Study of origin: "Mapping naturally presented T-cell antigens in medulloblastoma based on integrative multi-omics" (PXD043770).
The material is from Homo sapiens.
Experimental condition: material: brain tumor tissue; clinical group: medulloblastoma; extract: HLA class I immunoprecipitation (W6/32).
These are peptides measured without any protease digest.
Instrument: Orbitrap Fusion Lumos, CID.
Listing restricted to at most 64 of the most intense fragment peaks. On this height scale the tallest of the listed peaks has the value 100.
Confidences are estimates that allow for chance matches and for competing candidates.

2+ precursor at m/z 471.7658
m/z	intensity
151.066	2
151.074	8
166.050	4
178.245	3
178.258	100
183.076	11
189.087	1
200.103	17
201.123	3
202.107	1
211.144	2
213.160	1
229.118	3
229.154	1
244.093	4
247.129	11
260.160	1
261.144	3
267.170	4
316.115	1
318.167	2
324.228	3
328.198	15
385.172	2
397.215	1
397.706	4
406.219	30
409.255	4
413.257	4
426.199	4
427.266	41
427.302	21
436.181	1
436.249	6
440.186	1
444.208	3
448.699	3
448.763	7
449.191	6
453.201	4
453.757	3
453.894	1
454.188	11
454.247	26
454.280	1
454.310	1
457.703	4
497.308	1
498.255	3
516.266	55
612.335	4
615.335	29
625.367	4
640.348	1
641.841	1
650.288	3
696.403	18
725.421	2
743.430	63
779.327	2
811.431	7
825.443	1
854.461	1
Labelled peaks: {"y2": 247.129, "y3": 318.167, "y5": 516.266, "y6": 615.335, "y7": 743.430, "y8++": 436.249, "b2": 200.103, "b3": 328.198, "b4": 427.266, "b6": 625.367, "b7": 696.403, "b8": 811.431, "b8++": 406.219, "y2-H2O": 229.118, "y5-H2O": 498.255, "y7-H2O": 725.421, "y8-NH3": 854.461, "b2-NH3": 183.076, "b4-H2O": 409.255, "b8-H2O++": 397.215, "b8-NH3++": 397.706, "internal-PTAD": 385.172}
Assignment: AQKVPTADL, probability 0.99
Calculated monoisotopic mass: 941.5182 Da
Backbone bonds with an ion: 7 of 8
Measured neutral mass: 941.517 Da
Order not fixed by the main ion series: P5-T6